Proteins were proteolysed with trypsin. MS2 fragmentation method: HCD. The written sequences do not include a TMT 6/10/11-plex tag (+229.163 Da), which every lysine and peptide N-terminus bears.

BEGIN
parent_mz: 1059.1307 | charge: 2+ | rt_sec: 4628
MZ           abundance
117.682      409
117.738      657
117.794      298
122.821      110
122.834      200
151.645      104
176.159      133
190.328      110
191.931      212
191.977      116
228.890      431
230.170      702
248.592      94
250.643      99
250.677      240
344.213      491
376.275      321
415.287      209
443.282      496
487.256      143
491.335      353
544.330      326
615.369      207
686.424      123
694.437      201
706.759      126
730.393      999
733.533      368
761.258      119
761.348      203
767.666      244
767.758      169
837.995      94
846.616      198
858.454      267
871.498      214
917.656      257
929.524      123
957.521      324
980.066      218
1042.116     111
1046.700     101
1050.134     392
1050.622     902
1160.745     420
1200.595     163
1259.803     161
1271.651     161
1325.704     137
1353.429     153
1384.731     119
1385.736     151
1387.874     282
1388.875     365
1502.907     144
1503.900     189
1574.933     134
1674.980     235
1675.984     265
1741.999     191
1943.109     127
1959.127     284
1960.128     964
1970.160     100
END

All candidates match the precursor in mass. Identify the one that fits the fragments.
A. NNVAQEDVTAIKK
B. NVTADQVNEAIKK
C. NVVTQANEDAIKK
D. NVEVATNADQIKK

B: NVTADQVNEAIKK. In terms of matched b and y ions, the counts are 10 for A, 24 for B, 13 for C and 13 for D.

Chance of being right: 99%
Annotation:
730.393,b5
1050.622,prec-NH3(2+)
230.170,whole tag
443.282,b2
344.213,b1
1160.745,y6
1050.134,prec-H2O(2+)
733.533,y2
1388.875,y8 13C
544.330,b3
957.521,b7
376.275,y1
1387.874,y8
858.454,b6
1675.984,y11 13C
917.656,y4
1674.980,y11
871.498,b12(2+)
415.287,a2
615.369,b4
694.437,y8(2+)
846.616,y3
1741.999,b12
1503.900,y9 13C
1200.595,b9
1271.651,b10
1259.803,y7
1385.736,b11 13C
1502.907,y9
929.524,a7
1384.731,b11
1046.700,y5
837.995,y11(2+)